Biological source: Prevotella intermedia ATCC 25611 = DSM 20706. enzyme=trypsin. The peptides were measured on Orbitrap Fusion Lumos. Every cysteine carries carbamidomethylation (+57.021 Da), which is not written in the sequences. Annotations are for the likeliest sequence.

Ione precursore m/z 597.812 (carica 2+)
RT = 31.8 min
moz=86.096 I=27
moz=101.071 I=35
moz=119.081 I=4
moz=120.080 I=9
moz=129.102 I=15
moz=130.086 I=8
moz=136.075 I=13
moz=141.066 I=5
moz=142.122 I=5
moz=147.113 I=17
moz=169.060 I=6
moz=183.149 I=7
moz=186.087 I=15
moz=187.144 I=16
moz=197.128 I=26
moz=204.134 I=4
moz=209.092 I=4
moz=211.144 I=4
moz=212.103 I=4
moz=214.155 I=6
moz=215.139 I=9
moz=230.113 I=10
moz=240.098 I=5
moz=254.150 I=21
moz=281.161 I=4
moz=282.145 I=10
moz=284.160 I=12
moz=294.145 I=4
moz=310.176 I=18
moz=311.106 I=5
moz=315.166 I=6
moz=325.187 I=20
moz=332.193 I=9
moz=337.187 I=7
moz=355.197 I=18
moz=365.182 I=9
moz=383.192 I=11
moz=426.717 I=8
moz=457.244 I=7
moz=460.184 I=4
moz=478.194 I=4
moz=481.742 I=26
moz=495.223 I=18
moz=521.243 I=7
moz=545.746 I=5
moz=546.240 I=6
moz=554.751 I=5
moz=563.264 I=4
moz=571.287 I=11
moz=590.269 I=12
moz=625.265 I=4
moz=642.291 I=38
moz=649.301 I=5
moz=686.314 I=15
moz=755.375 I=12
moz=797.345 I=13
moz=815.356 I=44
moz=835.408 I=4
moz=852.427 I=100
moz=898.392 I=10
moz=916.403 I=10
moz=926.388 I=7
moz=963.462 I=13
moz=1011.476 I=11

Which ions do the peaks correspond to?
852.427 y7, 642.291 y5, 101.071 imm. Q, 86.096 imm. L/I, 197.128 b2-H2O, 325.187 b3-H2O, 495.223 y4, 147.113 y1, 187.144 a2, 186.087 int QG, 129.102 y1-H2O, 963.462 y8-NH3, 755.375 y6, 230.113 int TQ, 120.080 imm. F, 215.139 b2, 332.193 y3, 426.717 y7++, 130.086 y1-NH3, 183.149 int PI-CO, 521.243 int PIFM[Dioxidation], 315.166 y3-NH3, 649.301 int PIFM[Dioxidation]Q, 311.106 int FM[Dioxidation], 204.134 y2, 212.103 int TQ-H2O, 625.265 y5-NH3, 835.408 y7-NH3, 478.194 y4-NH3, 211.144 int PI

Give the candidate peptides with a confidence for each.
LTQPIFM[Dioxidation]QGK (0.90)

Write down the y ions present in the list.
y1, y2, y3, y4, y5, y6 and y7.

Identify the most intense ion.
The peak at m/z 852.427 comes from y7, that is, the last 7 residues (PIFMQGK), charge 1+.

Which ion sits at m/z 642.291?
Ion: y5. m/z: 642.291. Corresponds to the last 5 residues (FMQGK), charge 1+.